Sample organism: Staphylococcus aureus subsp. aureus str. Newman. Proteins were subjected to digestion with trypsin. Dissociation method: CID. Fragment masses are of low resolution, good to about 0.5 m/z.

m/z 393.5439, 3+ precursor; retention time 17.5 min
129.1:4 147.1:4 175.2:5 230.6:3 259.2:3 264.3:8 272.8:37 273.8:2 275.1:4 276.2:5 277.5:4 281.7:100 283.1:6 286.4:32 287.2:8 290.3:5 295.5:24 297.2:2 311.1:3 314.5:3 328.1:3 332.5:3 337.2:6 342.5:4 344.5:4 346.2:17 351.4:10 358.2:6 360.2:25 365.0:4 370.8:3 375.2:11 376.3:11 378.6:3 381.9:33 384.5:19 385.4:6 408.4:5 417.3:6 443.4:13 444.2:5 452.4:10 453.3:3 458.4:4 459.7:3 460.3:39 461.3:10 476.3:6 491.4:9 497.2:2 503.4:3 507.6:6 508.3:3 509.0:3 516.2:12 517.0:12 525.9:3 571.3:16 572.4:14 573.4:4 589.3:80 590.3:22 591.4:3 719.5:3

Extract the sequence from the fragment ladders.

Precursor m/z = 393.5439, charge = 3+, neutral mass = 1177.610 Da.

The y-ion series, read from the C-terminus, with a start of 19.018 (water plus a proton):
y1 147.1: +128.1 = K/Q
y2 275.1: +128.0 = K/Q
y3 346.2: +71.1 = A
y4 460.3: +114.1 = N
y5 589.3: +129.0 = E
Last y ion to whole peptide (MH+): 589.3 = an unassigned stretch

b series from the N-terminal end, starting value H+ (1.007):
b2 276.2: +275.2 = a gap that could be C(+57.02) + D, or F + K/Q, or K/Q + M(+15.99)
b4 491.4: +215.2 = a gap that could be K/Q + S, or N + T
b6 719.5: +228.1 = a gap that could be D + L/I, or E + V, or M + P, or N + N

From b 491.4, y 589.3 and the neutral mass: 98.9 = V

Sequence with mass gaps: <275.2><215.2>VENA(K/Q)(K/Q).

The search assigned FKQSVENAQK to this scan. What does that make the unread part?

275.2 = FK (calculated 275.163)
215.2 = QS (calculated 215.091)
Total: 1177.609 Da calculated, 1177.610 Da from the precursor.

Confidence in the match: secure, 99%
Matched peaks: 147.1 y1, 259.2 b2-17, 275.1 y2, 276.2 b2, 295.5 y5^2 or b5^2, 346.2 y3, 351.4 b6-18^2, 360.2 b6^2, 376.3 a3, 417.3 b7^2, 452.4 y8^2, 460.3 y4, 461.3 y4 iso1, 491.4 b4, 516.2 y9^2, 517.0 b9^2, 571.3 y5-18, 589.3 y5, 719.5 b6